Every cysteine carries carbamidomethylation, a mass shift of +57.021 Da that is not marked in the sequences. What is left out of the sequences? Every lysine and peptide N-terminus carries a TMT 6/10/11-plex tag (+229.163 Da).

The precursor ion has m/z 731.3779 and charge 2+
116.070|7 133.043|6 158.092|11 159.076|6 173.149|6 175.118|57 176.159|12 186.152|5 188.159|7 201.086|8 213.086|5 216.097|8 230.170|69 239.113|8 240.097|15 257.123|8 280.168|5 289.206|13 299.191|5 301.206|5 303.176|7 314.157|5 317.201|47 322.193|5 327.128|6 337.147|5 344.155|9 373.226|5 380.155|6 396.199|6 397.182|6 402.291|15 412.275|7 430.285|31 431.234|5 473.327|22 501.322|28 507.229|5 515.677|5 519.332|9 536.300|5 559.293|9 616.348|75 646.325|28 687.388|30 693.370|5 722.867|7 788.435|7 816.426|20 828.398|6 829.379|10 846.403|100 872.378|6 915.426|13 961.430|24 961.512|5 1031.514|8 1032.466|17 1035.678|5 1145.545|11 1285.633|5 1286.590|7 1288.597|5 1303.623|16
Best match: SLAN[Deamidated]AESQQQR, 99%
Modified residues: deamidation on N4 | Elemental formula: C56[13C]4H101N18[15N]O23 | Backbone bonds with an ion: 10 of 10 | Measured neutral mass: 1460.741 Da | Residues whose order the peaks leave open: none
Fragment annotation: 158.092 y1-NH3, 175.118 y1, 201.086 internal-AE, 216.097 internal-SQ, 230.170 intact tag, 257.123 internal-QQ, 289.206 a1, 303.176 y2, 317.201 b1, 344.155 internal-SQQ, 402.291 a2, 412.275 b2-H2O, 430.285 b2, 431.234 y3, 473.327 a3, 501.322 b3, 559.293 y4, 616.348 b4, 646.325 y5, 687.388 b5, 722.867 precursor-NH3(2+), 788.435 a6, 816.426 b6, 828.398 y7-H2O, 829.379 y7-NH3, 846.403 y7, 961.430 y8, 1031.514 b8, 1032.466 y9, 1145.545 y10

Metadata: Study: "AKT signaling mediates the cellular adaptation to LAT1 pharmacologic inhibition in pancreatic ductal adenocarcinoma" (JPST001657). Taxon: Homo sapiens. The study asks how pancreatic cancer cells adapt to pharmacologic inhibition of the amino acid transporter LAT1. MIA PaCa-2 cells were treated with the LAT1 inhibitor JPH203, and a second experiment combined it with the AKT inhibitor MK-2206. Each experiment is one TMT-multiplexed set: the phosphoproteomics set was enriched by IMAC and run as several fractions, and the combination set was run as two runs. Conditions of this sample: strain: MIA PaCa-2; material: cells. Digestion of the proteins employed trypsin. Spectra were acquired on Q Exactive.